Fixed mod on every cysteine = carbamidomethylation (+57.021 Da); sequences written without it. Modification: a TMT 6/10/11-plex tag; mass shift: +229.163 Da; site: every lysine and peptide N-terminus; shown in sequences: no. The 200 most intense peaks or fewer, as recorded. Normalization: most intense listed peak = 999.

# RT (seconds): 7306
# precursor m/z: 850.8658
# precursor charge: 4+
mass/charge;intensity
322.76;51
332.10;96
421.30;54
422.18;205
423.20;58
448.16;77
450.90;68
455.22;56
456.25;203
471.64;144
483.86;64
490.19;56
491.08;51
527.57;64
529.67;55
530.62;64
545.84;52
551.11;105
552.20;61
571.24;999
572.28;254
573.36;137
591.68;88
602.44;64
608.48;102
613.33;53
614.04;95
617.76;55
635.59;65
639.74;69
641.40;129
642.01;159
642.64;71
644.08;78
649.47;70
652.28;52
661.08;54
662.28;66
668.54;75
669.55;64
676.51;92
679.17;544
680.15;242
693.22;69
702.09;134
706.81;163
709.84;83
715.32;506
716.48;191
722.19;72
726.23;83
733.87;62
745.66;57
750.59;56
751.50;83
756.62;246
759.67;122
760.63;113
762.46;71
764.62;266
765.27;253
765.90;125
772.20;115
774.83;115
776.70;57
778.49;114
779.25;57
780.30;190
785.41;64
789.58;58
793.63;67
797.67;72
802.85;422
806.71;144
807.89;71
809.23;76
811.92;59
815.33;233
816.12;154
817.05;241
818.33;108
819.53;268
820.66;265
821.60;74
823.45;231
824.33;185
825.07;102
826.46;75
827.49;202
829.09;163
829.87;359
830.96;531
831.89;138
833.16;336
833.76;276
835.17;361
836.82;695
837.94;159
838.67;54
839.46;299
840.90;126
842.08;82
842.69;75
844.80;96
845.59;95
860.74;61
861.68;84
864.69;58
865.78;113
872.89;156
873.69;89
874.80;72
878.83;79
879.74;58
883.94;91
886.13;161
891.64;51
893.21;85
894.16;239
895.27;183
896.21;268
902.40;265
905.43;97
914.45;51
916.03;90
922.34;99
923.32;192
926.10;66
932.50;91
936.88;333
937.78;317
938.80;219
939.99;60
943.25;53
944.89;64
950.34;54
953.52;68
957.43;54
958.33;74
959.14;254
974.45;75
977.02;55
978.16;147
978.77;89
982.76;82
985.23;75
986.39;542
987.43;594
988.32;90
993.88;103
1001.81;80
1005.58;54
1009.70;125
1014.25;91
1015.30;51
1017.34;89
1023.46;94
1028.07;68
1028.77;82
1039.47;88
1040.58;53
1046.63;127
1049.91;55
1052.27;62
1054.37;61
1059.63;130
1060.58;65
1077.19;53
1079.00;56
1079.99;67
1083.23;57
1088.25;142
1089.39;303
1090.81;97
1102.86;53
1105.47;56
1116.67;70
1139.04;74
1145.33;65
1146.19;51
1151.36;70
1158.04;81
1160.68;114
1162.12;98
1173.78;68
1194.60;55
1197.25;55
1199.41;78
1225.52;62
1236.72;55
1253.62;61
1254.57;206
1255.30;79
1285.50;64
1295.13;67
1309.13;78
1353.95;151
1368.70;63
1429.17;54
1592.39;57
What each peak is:
422.18 → y3
551.11 → y4
679.17 → y5
922.34 → y8
836.82 → y14^2
936.88 → y16^2
986.39 → y17^2
1088.25 → y19^2
456.25 → b2
571.24 → b3
765.27 → b5
1054.37 → b7
1225.52 → b9
715.32 → b11^2
423.20 → y3 M+1
572.28 → b3 M+1
680.15 → y5 M+1
Shortlist:
1. LLDPPECGNGFVEAGEECDCGSVQECSR (confident)
Elemental formula: C134[13C]4H215N38[15N]O53S4
Calculated monoisotopic mass: 3399.4315 Da
Error: +0.8 ppm
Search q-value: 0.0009
Precursor neutral mass: 3399.434 Da
Order not fixed by the main ion series: L1-L2, E6-C7, G8-N9, G10-F11, E13-A14, G15-C20, G21-V23, C26-R28

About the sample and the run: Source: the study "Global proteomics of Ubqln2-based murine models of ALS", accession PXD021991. The study covers Homo sapiens and Mus musculus. Sample conditions: material: hippocampus; tmt channels: Ubqln2 knockout and wild type littermates mixed; method: TMT10-plex SPS-MS3, Orbitrap Fusion; fraction: 7. Protease: trypsin. MS2 fragmentation method: CID. The fragment scans are low resolution (about ±0.5 m/z).